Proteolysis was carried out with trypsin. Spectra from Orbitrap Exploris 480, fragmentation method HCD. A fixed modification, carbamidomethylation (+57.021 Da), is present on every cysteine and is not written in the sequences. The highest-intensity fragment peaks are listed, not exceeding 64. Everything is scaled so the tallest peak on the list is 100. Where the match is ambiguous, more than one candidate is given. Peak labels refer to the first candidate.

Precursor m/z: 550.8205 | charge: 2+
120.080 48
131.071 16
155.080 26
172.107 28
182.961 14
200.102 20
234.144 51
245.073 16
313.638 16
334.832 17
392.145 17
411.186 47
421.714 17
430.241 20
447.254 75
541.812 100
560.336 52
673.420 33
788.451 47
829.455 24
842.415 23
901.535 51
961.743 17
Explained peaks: 234.14: y2 | 447.25: y5 | 560.34: y6 | 673.42: y7 | 788.45: y8 | 901.54: y9 | 200.10: b2 | 411.19: b4-NH3 | 172.11: a2 | 541.81: precursor-H2O²⁺
Possible peptides:
  QAIDLLGGVSK 0.50
  QALDLLGGVSK 0.50
These differ only by I and L, which have the same mass.
Precursor neutral mass: 1099.626 Da